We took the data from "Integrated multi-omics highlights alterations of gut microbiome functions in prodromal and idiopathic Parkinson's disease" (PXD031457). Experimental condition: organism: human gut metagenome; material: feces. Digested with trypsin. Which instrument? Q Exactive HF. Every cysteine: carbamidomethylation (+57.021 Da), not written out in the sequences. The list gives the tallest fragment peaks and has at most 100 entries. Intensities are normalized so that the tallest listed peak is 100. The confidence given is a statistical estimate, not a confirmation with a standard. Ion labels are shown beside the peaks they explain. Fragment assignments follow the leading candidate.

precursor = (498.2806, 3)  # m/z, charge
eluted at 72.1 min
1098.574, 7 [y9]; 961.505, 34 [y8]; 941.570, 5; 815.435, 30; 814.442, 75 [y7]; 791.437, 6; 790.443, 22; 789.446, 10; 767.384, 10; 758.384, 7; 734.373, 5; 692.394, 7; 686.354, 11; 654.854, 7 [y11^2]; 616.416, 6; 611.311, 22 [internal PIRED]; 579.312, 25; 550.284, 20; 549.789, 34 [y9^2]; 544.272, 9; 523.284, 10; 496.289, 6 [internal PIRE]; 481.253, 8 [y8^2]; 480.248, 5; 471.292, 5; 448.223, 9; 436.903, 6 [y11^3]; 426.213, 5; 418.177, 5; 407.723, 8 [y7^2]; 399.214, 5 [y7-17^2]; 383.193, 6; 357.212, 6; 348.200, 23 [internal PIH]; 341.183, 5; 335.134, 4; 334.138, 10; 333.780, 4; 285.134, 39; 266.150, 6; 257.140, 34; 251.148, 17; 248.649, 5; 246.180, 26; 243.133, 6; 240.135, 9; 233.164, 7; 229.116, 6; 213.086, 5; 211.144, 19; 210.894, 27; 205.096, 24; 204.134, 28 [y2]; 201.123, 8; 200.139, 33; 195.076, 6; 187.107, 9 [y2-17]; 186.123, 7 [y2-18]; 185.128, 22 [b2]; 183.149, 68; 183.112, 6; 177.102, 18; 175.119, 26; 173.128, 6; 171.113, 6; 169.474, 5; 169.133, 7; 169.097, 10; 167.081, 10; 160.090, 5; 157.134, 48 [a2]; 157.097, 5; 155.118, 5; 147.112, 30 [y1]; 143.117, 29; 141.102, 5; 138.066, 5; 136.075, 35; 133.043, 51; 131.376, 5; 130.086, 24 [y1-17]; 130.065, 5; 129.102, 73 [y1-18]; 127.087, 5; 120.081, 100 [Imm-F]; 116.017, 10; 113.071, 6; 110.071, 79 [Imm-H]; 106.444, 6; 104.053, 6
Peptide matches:
- IAPIHFPIREDGK 50%
- IAPLHFPIREDGK 50%
Leucine and isoleucine cannot be told apart here.
Neutral mass: 1491.820 Da